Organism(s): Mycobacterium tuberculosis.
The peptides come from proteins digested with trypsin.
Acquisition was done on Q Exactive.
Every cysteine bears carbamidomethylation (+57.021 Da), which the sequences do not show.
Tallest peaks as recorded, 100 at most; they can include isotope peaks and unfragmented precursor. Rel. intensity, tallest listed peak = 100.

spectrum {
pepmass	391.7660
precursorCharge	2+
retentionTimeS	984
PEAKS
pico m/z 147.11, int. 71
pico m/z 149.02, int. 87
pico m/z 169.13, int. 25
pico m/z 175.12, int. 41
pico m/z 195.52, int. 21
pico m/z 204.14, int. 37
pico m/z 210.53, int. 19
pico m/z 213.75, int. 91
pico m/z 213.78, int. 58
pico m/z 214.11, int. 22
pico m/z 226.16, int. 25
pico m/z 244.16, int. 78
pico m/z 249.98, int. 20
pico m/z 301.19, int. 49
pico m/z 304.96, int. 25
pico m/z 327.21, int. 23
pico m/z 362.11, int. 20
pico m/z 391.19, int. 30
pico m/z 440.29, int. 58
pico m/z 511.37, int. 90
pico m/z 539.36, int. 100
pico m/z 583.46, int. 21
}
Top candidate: RVALVPK
Reliability: 99%
Molecular formula: C36H67N11O8; Calculated mass: 781.5174 Da; Mass error: +0.0 ppm; Intensity explained: 35%; Cleavages seen: 4 of 6; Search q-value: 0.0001
Peak assignments: 147.11 y(1); 226.16 y(2)-H2O; 244.16 y(2); 327.21 b(3); 440.29 b(4); 539.36 b(5)